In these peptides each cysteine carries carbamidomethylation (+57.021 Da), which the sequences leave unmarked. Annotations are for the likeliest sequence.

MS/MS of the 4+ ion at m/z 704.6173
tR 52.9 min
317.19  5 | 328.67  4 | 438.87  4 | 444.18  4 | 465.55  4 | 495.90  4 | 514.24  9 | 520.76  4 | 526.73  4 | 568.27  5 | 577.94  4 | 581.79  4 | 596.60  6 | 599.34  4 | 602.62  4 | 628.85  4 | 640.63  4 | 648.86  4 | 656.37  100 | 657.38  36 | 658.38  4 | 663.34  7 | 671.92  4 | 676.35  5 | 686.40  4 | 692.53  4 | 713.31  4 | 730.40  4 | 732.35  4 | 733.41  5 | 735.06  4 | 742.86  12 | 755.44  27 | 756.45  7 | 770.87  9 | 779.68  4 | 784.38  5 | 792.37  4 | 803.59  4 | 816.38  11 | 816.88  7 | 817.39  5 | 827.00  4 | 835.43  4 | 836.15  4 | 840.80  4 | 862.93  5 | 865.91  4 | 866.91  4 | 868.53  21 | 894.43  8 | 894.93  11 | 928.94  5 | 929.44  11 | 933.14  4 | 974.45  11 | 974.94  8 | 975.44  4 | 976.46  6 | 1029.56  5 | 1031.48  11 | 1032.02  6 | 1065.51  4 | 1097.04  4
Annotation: 317.19: y3 +LGK, 656.37: y6 +PEL, 755.44: y7 +V, 742.86: b13++, 816.38: b14++ +M(+15.99), 974.45: b17++ +VGC, 1031.48: b18++ +I, 868.53: y8 or y15++, 894.93: b16++ or y16-H2O++, 657.38: y6 isotope, 756.45: y7 isotope
Candidate: VAEVFHGRLAMLCM(+15.99)VGCIVPELLGK
Certainty: fair, 65%
Also possible: VAEVFHGRLAM(+15.99)LCMVGCIVPELLGK (speculative, 25%)
These differ only in where the modification sits.
Neutral mass: 2814.440 Da

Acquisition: The sample comes from Euglena gracilis. Sample details: strain: NIES-48; material: cells; treatment: anaerobic (sealed, dark, no shaking, 2 days); medium: nitrogen-free modified Cramer-Myers medium pH 3.5; extract: K-epsilon-GG ubiquitin remnant peptide enrichment; method: timsTOF HT, 60 min gradient, DDA. Digestion enzyme: trypsin. Low-resolution MS/MS; allow 0.5 m/z on fragment masses.